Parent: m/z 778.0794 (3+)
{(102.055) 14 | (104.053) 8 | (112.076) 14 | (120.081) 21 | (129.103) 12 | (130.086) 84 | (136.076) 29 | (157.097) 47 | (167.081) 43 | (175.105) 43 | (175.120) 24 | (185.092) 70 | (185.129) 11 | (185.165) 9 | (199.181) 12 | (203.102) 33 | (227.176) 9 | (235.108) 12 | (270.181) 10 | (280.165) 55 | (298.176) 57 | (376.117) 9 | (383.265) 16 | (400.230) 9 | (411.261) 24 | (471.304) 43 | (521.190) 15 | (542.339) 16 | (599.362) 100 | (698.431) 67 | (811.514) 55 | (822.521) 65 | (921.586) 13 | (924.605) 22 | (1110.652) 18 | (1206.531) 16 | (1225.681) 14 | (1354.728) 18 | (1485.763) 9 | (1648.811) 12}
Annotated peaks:
175.120 y1+
471.304 y4+
542.339 y5+
599.362 y6+
698.431 y7+
811.514 y8+
924.605 y9+
1110.652 y11+
1225.681 y12+
1354.728 y13+
1485.763 y14+
1648.811 y15+
203.102 b2+
185.092 b2-H2O+
175.105 a2+
129.103 internal-VG-CO
157.097 internal-VG
185.129 internal-IA
199.181 internal-II-CO
227.176 internal-II
235.108 internal-AY
270.181 internal-LVG
280.165 internal-PSI-H2O
298.176 internal-PSI
376.117 internal-MED
383.265 internal-ILVG
411.261 internal-PSII
102.055 immonium E
104.053 immonium M
136.076 immonium Y
Likeliest peptide: TTPSIIAYMEDGEILVGAPAKR
Confidence: near certain, 99%
Error: +0.8 ppm
Share of listed intensity explained: 75%
Backbone bonds with an ion: 13 of 21
Neutral mass: 2331.216 Da
Residues whose order the peaks leave open: P3-A7, G12-E13, P19-K21

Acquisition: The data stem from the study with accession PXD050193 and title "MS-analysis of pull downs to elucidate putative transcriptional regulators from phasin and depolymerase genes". Species: Cupriavidus necator H16. Sample conditions: strain: Re2058/pCB113 (derived from H16); material: promoter pull-down eluate from crude protein extract; medium: mineral salts medium with canola oil and urea; treatment: promoter DNA pull-down. Proteins were cut into peptides with trypsin. Run on Q Exactive HF. Fragments with a clear isotope pattern were recalculated as singly charged ions.